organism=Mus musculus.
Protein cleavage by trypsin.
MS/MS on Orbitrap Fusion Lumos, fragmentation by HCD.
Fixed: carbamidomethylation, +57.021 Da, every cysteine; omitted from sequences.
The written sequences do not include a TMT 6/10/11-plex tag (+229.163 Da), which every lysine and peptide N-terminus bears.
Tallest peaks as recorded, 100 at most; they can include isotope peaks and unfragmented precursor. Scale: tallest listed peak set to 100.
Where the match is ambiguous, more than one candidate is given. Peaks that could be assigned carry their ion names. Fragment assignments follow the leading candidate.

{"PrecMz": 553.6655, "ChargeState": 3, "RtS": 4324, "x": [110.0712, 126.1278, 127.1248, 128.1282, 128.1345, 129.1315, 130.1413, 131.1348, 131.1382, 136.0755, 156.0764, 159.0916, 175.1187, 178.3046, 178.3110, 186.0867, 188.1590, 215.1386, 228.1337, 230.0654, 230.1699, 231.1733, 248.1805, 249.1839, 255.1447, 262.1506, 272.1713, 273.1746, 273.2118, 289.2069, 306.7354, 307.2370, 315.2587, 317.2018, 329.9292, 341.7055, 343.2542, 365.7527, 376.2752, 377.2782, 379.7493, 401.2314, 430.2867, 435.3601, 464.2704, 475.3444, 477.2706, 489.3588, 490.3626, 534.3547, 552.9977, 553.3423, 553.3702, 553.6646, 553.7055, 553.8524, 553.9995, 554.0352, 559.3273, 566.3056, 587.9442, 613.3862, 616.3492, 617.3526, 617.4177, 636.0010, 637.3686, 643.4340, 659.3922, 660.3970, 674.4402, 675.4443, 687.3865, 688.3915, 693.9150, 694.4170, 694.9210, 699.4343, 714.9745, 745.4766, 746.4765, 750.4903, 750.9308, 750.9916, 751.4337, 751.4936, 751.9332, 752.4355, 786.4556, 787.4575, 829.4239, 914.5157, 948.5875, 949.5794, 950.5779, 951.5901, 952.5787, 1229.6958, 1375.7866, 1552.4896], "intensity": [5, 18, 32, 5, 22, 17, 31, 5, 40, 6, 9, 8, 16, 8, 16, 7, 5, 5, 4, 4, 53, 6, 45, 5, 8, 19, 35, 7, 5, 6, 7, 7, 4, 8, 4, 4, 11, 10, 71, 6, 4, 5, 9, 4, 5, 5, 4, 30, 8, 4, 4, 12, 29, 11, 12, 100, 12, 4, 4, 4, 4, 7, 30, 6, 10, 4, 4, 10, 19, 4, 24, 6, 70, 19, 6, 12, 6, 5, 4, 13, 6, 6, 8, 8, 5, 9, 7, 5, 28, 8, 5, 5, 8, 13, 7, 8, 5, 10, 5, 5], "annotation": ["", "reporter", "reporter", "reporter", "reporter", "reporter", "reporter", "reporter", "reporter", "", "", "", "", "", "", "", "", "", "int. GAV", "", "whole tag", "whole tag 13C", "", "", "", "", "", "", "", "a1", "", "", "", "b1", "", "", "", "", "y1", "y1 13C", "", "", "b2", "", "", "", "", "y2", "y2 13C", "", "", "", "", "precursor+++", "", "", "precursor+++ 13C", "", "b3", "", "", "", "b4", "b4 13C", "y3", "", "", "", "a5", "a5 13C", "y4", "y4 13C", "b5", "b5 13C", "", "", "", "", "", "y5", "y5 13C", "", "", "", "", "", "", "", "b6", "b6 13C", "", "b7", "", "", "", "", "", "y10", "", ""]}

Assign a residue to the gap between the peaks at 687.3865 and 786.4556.
Subtraction gives 99.0691, which matches the residue mass of valine (V) (99.0684).

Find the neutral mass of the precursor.
Subtract 1.00728 from the m/z and multiply the result by 3: 1657.975 Da.

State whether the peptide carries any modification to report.
No, there is none to report.

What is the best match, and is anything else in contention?
* SLEGAVQAGQLK (99%)

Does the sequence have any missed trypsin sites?
Missed cleavages: none.

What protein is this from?
Plectin (Plec, Q9QXS1), residues 493 to 504.

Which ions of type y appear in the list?
y1, y2, y3, y4, y5 and y10.

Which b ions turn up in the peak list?
b1, b2, b3, b4, b5, b6 and b7.